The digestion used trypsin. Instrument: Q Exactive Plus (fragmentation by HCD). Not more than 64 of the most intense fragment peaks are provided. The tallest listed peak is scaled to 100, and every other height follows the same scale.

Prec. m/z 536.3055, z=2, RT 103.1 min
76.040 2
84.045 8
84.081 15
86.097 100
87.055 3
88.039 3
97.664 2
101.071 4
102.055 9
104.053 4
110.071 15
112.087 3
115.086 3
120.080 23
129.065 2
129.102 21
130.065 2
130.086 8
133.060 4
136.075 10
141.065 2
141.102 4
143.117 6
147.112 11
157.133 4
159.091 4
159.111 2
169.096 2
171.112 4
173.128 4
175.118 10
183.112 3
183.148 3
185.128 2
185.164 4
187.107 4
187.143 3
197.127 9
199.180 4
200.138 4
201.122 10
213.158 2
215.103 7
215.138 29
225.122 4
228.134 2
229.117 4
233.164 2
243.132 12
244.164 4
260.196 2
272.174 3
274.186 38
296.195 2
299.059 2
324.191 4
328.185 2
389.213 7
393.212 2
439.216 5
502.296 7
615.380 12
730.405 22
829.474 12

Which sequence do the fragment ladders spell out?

The 2+ precursor at m/z 536.3055 corresponds to a neutral mass of 1070.596 Da.

y series (read from the C-terminus; start 19.018, water plus a proton):
y1 175.118: +156.100 = R
y2 274.186: +99.068 = V
y3 389.213: +115.027 = a gap consistent with D
y4 502.296: +113.083 = L/I
y5 615.380: +113.084 = L/I
y6 730.405: +115.025 = D
y7 829.474: +99.069 = V
End of the y ladder to MH+: 242.13 = a gap, perhaps E + L/I, or K + N

What the steps support is <gap 242.13>VDLL<gap 115.027>VR; they leave the rest open. I and L are not distinguished.

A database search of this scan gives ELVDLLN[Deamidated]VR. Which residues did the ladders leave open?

- EL: calculated 242.127, observed 242.13
- N[Deamidated]: calculated 115.027, observed 115.027
The peptide's calculated mass is 1070.597 Da.

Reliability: 99%
Peak labels:
84.045 → imm. E-H2O
86.097 → imm. L/I
88.039 → imm. D
102.055 → a(1)
112.087 → imm. R-NH3
175.118 → y(1)
185.164 → internal LV-CO
187.107 → internal VD-CO
201.122 → internal DL-CO
213.158 → internal LV
215.103 → internal VD
215.138 → a(2)
225.122 → b(2)-H2O
229.117 → internal DL
243.132 → b(2)
274.186 → y(2)
324.191 → b(3)-H2O
328.185 → internal LVD
389.213 → y(3)
439.216 → b(4)-H2O
502.296 → y(4)
615.380 → y(5)
730.405 → y(6)
829.474 → y(7)